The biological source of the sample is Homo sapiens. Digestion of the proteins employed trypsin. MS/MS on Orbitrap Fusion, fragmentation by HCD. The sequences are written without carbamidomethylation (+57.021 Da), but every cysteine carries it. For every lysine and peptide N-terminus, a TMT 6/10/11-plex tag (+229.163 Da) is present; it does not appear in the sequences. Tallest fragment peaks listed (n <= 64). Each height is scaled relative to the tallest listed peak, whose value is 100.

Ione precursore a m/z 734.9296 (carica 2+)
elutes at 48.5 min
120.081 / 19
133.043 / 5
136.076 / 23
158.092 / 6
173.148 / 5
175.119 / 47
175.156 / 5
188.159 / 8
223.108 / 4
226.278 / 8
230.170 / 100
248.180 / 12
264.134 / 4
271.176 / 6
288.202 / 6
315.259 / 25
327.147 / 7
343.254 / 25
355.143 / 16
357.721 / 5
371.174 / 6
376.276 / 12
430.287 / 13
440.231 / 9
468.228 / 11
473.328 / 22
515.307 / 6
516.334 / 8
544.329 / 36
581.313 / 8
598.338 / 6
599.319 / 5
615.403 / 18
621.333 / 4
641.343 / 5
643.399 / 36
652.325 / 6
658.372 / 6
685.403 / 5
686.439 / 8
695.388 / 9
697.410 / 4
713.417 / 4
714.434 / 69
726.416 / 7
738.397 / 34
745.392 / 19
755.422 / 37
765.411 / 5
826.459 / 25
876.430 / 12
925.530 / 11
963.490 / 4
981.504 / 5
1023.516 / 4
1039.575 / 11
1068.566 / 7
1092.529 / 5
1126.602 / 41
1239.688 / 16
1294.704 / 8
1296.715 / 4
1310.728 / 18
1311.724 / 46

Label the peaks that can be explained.
175.119 y(1), 288.202 y(2), 658.372 y(5), 755.422 y(6), 826.459 y(7), 925.530 y(8), 1039.575 y(9), 1126.602 y(10), 343.254 b(1), 430.287 b(2), 544.329 b(3), 643.399 b(4), 714.434 b(5), 1068.566 b(8), 158.092 y(1)-NH3, 271.176 y(2)-NH3, 641.343 y(5)-NH3, 738.397 y(6)-NH3, 697.410 b(5)-NH3, 315.259 a(1), 516.334 a(3), 615.403 a(4), 686.439 a(5), 726.416 p-NH3²⁺, 355.143 internal-PPC, 371.174 internal-PCI, 468.228 internal-PPCI, 581.313 internal-PPCIL, 133.043 C(cam) immonium, 230.170 intact tag

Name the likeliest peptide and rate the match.
LSNVAPPCILR
Probability: 99%